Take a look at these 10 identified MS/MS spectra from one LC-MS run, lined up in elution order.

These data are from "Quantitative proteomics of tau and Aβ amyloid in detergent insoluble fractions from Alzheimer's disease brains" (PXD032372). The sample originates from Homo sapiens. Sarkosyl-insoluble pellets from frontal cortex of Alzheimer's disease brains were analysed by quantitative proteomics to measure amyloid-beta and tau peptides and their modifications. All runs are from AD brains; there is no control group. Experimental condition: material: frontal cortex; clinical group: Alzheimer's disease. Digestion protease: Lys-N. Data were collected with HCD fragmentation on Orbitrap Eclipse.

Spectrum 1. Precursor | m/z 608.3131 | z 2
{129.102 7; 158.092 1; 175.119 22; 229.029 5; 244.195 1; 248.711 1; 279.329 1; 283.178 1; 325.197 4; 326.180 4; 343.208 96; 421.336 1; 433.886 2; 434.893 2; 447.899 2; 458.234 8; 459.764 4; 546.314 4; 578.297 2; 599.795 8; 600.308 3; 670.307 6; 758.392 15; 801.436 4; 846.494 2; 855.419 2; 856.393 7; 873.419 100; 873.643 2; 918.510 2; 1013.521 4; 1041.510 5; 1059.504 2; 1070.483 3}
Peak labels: y1 +R at 175.119, y3 +PA at 343.208, y4 +D at 458.234, y6 +PD at 670.307, b4 at 546.314, b6 +PD at 758.392, b7 +D at 873.419, b9 +PA at 1041.510, y1-NH3 at 158.092, y3-H2O at 325.197, y3-NH3 at 326.180, b7-NH3 at 856.393, prec-NH3^2 at 599.795
Candidates, best first:
1) KNFRPDDPAR, 90%
Intensity explained: 84%
Measured neutral mass: 1214.612 Da
Residues whose order the peaks leave open: K1-R4, P5-D6, P8-A9

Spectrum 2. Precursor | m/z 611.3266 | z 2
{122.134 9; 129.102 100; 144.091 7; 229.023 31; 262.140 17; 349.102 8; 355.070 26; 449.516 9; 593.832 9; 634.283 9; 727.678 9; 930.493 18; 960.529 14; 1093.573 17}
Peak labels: y2 +KD at 262.140, y9 at 930.493, y10 +Y at 1093.573, b9 at 960.529
Candidates, best first:
1) KYAQEVAGLKD, 90%
Intensity explained: 24%
Measured neutral mass: 1220.639 Da
Residues whose order the peaks leave open: A3-L9, K10-D11

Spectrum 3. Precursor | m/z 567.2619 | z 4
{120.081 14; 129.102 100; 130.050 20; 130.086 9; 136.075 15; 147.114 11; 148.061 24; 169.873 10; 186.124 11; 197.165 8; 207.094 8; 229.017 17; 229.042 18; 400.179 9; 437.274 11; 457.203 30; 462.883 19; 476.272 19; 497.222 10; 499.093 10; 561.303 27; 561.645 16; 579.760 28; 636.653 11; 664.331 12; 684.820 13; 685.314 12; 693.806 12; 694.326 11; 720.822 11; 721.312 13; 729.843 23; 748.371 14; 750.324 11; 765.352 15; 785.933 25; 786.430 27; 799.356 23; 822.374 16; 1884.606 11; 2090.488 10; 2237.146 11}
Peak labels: y1 +E at 148.061, y4 +TKV at 476.272, b3^2 +KNK at 186.124, b9^2 at 579.760, b11^3 +LD at 462.883, b14^2 +AAD at 822.374, y1-H2O at 130.050, y6-NH3 at 721.312, b11-H2O^2 at 684.820, b11-NH3^2 at 685.314, b12-NH3^2 at 720.822, imm Y at 136.075
Candidates, best first:
1) KNKEDQYDHLDAADM[Oxidation]TKVE, 90%
Intensity explained: 28%
Measured neutral mass: 2265.018 Da
Residues whose order the peaks leave open: K1-K3, E4-H9, L10-D11, A12-D14, T16-V18

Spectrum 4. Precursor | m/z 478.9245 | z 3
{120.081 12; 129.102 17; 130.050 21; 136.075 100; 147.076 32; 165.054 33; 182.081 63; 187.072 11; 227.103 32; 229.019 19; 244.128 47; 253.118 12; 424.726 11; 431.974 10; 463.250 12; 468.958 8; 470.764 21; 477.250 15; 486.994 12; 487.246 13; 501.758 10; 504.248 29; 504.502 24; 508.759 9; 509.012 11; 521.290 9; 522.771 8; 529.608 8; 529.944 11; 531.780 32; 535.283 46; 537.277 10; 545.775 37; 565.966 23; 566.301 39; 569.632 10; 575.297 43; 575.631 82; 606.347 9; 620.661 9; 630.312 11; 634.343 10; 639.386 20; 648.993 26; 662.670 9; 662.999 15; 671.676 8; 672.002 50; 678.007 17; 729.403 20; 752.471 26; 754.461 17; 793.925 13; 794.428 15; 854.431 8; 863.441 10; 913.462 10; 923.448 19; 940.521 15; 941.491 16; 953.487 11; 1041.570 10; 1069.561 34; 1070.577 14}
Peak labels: y1 +Y at 182.081, y2 +A at 253.118, b6 at 754.461, b8 +GE at 940.521, b8^2 at 470.764, b9 +E at 1069.561, b9^2 at 535.283, a9 at 1041.570, imm Y at 136.075
Candidates, best first:
1) KRQVLEGEEIAY, 99%
Intensity explained: 23%
Measured neutral mass: 1433.752 Da
Residues whose order the peaks leave open: K1-E6, G7-E8

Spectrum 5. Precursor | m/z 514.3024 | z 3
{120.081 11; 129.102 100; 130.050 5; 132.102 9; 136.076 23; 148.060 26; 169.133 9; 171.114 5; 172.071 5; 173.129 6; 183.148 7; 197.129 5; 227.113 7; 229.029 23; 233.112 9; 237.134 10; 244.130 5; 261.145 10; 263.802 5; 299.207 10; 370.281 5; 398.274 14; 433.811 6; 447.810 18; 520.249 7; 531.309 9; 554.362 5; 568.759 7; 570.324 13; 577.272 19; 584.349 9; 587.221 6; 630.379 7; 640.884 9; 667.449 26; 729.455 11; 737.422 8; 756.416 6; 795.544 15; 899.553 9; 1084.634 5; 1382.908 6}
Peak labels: y1 +E at 148.060, y2 +L at 261.145, b2 +KD at 244.130, b12^2 at 640.884, y1-H2O at 130.050
Candidates, best first:
1) KDEAKIAKPVSLLE, 90%
Intensity explained: 11%
Measured neutral mass: 1539.885 Da
Residues whose order the peaks leave open: K1-D2, E3-L12
Probably co-isolated: KGIVVGIKVD (2+, m/z 514.33): y2 at 233.112, b3 at 299.207, b4 at 398.274, b7 at 667.449, y7 at 729.455, b8 at 795.544, y9 at 899.553

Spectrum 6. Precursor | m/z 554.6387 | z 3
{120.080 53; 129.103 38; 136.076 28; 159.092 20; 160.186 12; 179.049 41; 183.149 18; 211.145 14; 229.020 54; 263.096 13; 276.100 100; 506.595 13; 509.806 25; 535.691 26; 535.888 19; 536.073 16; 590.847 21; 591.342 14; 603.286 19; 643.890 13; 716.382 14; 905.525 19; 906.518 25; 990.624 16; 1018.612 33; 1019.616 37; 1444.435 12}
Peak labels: y1 +C[Carbamidomethyl] at 179.049, y2 +P at 276.100, b8 at 905.525, b9 +L at 1018.612, b9^2 at 509.806, b9 M+1 at 1019.616
Candidates, best first:
1) KPRESPPLLPLGTPC[Carbamidomethyl], 90%
Intensity explained: 36%
Measured neutral mass: 1660.894 Da
Residues whose order the peaks leave open: K1-L8, P10-T13

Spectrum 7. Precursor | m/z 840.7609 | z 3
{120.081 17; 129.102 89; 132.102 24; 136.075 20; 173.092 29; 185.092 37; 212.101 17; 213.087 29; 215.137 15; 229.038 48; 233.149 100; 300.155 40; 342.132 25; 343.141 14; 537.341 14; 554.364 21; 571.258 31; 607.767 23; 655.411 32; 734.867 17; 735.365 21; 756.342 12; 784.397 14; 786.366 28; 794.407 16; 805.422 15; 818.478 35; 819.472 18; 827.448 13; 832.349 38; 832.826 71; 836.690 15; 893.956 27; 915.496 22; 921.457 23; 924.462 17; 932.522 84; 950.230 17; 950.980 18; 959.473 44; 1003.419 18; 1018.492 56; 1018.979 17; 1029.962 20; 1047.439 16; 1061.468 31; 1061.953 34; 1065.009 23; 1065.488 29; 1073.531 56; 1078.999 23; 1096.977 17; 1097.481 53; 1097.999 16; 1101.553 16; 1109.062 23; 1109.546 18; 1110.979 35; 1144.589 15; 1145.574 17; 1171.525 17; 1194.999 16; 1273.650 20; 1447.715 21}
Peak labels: y1 +L at 132.102, y2 +T at 233.149, b5 at 554.364, b6 +T at 655.411, b7 +Y at 818.478, b8 +N at 932.522, b10 +PD at 1144.589, b11 +E at 1273.650, b13 +SS at 1447.715, b16^2 +KPN at 893.956, b17^2 +M at 959.473, b19^2 +ID at 1073.531, b20^2 +A at 1109.062, y2-H2O at 215.137, y15-NH3^2 at 786.366, b5-NH3 at 537.341, b8-NH3 at 915.496, b19-NH3^2 at 1065.009, internal IDA at 300.155, internal PDE at 342.132, internal PNM at 343.141, internal PNMID at 571.258, imm Y at 136.075
Candidates, best first:
1) KAIQLTYNPDESSKPNMIDAATL, 99%
Intensity explained: 41%
Measured neutral mass: 2519.261 Da
Residues whose order the peaks leave open: K1-L5, P9-D10, K14-N16, I18-D19

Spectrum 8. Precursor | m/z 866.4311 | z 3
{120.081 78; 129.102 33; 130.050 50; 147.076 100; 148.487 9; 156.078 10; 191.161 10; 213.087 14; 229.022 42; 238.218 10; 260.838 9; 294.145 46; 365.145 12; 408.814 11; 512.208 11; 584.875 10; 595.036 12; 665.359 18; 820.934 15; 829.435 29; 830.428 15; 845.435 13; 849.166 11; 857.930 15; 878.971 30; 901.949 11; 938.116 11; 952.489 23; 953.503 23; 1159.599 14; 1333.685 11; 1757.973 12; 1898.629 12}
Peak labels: y1 +Q at 147.076, y2 +F at 294.145, b2^2 +KK at 129.102, b16^2 at 829.435, b17^2 +V at 878.971, b18^2 +F at 952.489, y1-NH3 at 130.050, b16-NH3^2 at 820.934, internal PD at 213.087, imm F at 120.081
Candidates, best first:
1) KKLTAGEAC[Carbamidomethyl]AQGLVTEVFPDSTFQ, 90%
Intensity explained: 57%
Measured neutral mass: 2596.271 Da
Residues whose order the peaks leave open: L3-E16, P19-T22

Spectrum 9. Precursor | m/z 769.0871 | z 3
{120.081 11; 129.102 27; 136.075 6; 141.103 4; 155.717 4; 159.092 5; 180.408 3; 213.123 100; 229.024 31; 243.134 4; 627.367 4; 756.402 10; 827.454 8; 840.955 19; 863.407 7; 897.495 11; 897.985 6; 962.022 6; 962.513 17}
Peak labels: y2 +PP at 213.123, b6 at 627.367, b7 +E at 756.402, b8 +A at 827.454, b16^2 at 840.955, b17^2 +I at 897.495, b18^2 +E at 962.022, internal IE at 243.134, imm W at 159.092
Candidates, best first:
1) KAAVAWEAGKPLSIEEIEVAPP, 90%
Intensity explained: 59%
Measured neutral mass: 2304.239 Da
Residues whose order the peaks leave open: K1-W6, G9-E16, V19-A20

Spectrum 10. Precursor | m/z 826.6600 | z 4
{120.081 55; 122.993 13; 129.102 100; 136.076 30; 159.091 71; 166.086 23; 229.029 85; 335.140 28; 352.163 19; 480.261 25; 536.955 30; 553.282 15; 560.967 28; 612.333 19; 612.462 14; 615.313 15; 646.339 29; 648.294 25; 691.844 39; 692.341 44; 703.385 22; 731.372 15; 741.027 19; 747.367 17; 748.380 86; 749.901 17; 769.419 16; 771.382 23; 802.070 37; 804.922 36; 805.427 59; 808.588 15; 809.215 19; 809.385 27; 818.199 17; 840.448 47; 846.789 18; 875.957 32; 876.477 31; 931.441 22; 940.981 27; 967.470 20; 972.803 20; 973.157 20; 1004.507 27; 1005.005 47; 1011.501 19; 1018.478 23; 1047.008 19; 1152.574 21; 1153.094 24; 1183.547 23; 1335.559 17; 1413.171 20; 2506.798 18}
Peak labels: y1 +F at 166.086, y2 +W at 352.163, y3 +K at 480.261, y7 at 967.470, y9 +SE at 1183.547, b12^2 at 691.844, b13^2 +L at 748.380, b14^2 +I at 804.922, b14^3 at 536.955, b15^2 +A at 840.448, b16^2 +A at 875.957, b19^2 +EAG at 1004.507, y5-NH3 at 692.341, imm F at 120.081, imm W at 159.091, b14^2 M+1 at 805.427, b19^2 M+1 at 1005.005
Candidates, best first:
1) KVDKHPDSTTLC[Carbamidomethyl]LIAAEAGLSEEETQKWF, 90%
Intensity explained: 42%
Measured neutral mass: 3302.611 Da
Residues whose order the peaks leave open: K1-C12, E17-G19, S21-E22, E23-Q26